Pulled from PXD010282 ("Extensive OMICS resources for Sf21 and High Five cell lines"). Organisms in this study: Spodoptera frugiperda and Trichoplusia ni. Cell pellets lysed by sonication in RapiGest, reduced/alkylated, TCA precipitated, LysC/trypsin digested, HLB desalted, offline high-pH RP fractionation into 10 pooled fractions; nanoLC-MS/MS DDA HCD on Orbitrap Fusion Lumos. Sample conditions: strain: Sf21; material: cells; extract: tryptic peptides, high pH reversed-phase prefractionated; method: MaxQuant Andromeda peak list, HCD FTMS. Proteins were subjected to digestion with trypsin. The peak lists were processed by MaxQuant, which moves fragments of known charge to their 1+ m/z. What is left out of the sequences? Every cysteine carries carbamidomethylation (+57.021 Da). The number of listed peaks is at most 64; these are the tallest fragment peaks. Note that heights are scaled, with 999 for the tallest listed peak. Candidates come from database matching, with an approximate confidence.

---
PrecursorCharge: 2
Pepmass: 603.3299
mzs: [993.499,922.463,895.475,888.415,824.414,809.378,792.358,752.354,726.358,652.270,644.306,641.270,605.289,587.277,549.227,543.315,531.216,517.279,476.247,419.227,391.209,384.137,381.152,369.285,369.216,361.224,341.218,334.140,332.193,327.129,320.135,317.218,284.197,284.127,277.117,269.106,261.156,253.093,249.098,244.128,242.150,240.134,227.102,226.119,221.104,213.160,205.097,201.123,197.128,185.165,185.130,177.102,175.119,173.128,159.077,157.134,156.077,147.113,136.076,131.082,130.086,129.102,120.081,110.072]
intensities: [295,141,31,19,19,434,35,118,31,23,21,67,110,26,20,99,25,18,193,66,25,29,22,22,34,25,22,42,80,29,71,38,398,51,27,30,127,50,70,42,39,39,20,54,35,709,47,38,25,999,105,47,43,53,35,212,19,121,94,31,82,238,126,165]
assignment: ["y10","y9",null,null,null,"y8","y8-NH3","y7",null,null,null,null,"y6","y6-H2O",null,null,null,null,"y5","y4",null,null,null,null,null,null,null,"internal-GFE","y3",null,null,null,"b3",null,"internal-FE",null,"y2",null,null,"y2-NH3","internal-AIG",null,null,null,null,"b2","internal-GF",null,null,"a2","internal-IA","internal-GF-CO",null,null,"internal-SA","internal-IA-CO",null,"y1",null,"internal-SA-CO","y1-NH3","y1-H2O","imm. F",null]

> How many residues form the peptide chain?
It has 12 residues.

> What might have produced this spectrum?
VIAIGFEGSANK
Match confidence: 99%

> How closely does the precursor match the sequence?
From the calculated m/z, 603.3299, an error of 0.0 ppm follows.

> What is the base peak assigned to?
What appears at m/z 185.165 is a2, namely the first 2 residues (VI), charge 1+, minus CO.

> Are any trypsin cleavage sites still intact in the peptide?
The peptide contains none.